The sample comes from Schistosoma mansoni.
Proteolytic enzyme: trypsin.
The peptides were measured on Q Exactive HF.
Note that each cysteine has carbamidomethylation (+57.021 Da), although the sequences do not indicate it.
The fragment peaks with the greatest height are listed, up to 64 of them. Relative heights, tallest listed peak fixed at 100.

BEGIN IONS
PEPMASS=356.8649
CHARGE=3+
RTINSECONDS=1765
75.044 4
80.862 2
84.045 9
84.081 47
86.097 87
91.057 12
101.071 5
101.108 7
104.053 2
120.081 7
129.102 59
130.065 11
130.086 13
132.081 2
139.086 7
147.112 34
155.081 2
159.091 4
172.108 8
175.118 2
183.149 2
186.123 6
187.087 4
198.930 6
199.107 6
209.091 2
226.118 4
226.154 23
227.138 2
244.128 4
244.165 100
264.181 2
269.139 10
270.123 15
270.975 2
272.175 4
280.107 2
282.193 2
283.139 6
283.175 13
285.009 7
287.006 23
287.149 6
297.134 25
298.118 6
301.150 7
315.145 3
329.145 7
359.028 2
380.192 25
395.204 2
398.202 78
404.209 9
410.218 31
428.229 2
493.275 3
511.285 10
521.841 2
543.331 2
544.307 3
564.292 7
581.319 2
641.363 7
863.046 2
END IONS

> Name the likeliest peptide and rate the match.
QWIPGKDPK (very strong, 98%)

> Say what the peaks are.
* 84.045 = imm(Q-NH3)
* 84.081 = imm(K-NH3)
* 86.097 = imm(L/I)
* 101.071 = a(1)
* 101.108 = imm(K)
* 129.102 = y(1)-H2O
* 130.086 = y(1)-NH3
* 147.112 = y(1)
* 155.081 = internal PG
* 159.091 = imm(W)
* 186.123 = internal GK
* 226.154 = y(2)-H2O
* 227.138 = y(2)-NH3
* 244.128 = internal KD
* 244.165 = y(2)
* 283.175 = internal PGK
* 287.149 = a(2)
* 297.134 = b(2)-H2O
* 298.118 = b(2)-NH3
* 301.150 = internal GKD
* 315.145 = b(2)
* 398.202 = internal PGKD
* 404.209 = b(7)-H2O++
* 410.218 = b(3)-H2O
* 428.229 = b(3)
* 544.307 = y(5)
* 564.292 = b(5)-H2O
* 641.363 = y(6)

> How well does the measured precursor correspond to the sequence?
From the calculated m/z, 356.8661, an error of -3.3 ppm follows.